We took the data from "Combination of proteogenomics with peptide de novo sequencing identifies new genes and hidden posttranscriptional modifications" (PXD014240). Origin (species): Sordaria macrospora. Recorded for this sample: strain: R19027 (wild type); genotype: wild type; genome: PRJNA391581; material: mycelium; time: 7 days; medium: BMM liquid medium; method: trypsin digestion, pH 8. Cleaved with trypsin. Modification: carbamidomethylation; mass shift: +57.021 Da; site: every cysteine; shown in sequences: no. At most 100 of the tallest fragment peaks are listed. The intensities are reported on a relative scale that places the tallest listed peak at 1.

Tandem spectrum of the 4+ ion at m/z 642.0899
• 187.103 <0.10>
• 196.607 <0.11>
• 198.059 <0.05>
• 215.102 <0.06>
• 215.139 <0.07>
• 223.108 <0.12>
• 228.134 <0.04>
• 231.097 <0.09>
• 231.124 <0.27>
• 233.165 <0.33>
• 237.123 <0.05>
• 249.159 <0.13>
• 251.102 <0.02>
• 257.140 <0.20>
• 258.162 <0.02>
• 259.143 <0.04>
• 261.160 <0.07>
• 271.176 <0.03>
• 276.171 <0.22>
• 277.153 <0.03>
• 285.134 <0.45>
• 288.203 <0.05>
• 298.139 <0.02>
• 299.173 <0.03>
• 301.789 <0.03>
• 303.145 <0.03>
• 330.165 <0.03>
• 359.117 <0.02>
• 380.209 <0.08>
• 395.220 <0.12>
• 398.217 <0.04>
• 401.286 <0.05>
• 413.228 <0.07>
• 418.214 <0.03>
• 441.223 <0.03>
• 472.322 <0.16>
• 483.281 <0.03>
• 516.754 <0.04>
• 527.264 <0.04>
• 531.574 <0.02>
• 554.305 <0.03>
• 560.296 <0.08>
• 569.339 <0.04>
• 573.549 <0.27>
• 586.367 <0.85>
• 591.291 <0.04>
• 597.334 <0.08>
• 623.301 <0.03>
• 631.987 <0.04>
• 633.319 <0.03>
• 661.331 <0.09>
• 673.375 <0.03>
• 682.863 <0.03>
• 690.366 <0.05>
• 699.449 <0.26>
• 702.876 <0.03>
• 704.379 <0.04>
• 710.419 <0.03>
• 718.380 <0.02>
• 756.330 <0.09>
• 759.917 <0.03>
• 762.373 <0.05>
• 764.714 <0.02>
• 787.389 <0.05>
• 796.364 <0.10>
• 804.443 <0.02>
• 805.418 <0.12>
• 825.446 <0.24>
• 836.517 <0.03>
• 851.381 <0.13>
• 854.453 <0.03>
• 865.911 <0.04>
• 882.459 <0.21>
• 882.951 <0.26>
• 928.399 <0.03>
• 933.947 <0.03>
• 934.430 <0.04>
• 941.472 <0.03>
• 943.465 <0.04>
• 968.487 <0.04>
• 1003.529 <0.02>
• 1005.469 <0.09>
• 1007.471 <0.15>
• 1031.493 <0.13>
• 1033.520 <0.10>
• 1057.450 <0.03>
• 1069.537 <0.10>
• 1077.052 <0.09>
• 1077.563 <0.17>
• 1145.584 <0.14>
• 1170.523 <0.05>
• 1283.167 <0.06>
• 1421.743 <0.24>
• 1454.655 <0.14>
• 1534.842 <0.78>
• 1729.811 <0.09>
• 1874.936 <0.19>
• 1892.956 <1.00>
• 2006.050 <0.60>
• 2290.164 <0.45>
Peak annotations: 228.134 -> int. IN, 233.165 -> int. FI-CO, 257.140 -> int. HF-CO, 258.162 -> b2-H2O, 259.143 -> b2-NH3, 261.160 -> int. FI, 271.176 -> y2-NH3, 276.171 -> b2, 285.134 -> int. HF, 288.203 -> y2, 299.173 -> int. INA, 359.117 -> int. EGGD, 395.220 -> b3-H2O, 398.217 -> int. HFI, 401.286 -> y3, 413.228 -> b3, 472.322 -> y4, 483.281 -> y8(2+), 527.264 -> int. HFIE, 560.296 -> b4, 569.339 -> y5-NH3, 586.367 -> y5, 673.375 -> b5, 682.863 -> y11(2+), 699.449 -> y6, 702.876 -> y12-NH3(2+), 718.380 -> y19(3+), 825.446 -> y14(2+), 836.517 -> y7, 882.459 -> y16(2+), 933.947 -> b16(2+), 1003.529 -> y18(2+), 1031.493 -> b9, 1077.052 -> y19(2+), 1077.563 -> y9-NH3, 1145.584 -> y20(2+), 1283.167 -> precursor(2+), 1421.743 -> y12, 1534.842 -> y13, 1729.811 -> b15, 1874.936 -> y17-H2O, 1892.956 -> y17, 2006.050 -> y18, 2290.164 -> y20
Call: FKHFIEGGDLGNREEHINALIR, secure
Modified residues: none
Formula: C114H177N35O33
Mass error: +2.2 ppm
Cleavages seen: 16 of 21
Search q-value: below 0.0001
Protein: 60S ribosomal protein L7 (SMACR_02108, A0A8S8ZG88)
Location: 224-245
Observed mass: 2564.330 Da